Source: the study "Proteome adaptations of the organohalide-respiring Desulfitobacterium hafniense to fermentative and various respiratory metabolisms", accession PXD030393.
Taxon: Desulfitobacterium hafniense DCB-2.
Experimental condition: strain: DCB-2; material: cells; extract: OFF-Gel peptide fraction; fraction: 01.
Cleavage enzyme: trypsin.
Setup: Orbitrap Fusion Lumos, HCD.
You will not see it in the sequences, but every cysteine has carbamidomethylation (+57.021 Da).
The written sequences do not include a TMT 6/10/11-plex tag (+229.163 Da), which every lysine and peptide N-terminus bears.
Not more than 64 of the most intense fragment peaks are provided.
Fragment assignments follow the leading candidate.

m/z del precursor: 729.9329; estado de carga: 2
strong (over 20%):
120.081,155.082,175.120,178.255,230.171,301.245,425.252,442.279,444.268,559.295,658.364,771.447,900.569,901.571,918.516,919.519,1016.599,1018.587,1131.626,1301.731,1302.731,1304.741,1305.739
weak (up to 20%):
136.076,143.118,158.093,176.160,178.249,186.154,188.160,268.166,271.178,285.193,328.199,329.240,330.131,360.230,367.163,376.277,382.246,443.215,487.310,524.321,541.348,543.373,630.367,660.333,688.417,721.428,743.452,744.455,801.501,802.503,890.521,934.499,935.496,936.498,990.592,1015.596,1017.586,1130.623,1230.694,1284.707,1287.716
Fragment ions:
mz,ion
175.120,y1
442.279,y4
541.348,y5
271.178,y5++
688.417,y6
801.501,y7
900.569,y8
1015.596,y9
1130.623,y10
329.240,b1
444.268,b2
559.295,b3
658.364,b4
771.447,b5
918.516,b6
1017.586,b7
158.093,y1-NH3
328.199,y3-NH3
425.252,y4-NH3
524.321,y5-NH3
301.245,a1
630.367,a4
743.452,a5
890.521,a6
155.082,internal-PG
268.166,internal-PGI
330.131,internal-DDV
360.230,internal-VLF
443.215,internal-DDVL
120.081,immonium F
230.171,intact tag
Peptide call: VDDVLFVPGIR (99%)
Mods: only the fixed ones
Calculated mass: 1457.8445 Da
Error: +4.6 ppm
Protein's organism: Desulfitobacterium hafniense
Cleavage: one end was not made by the enzyme
Order not shown by the fragments: P8-I10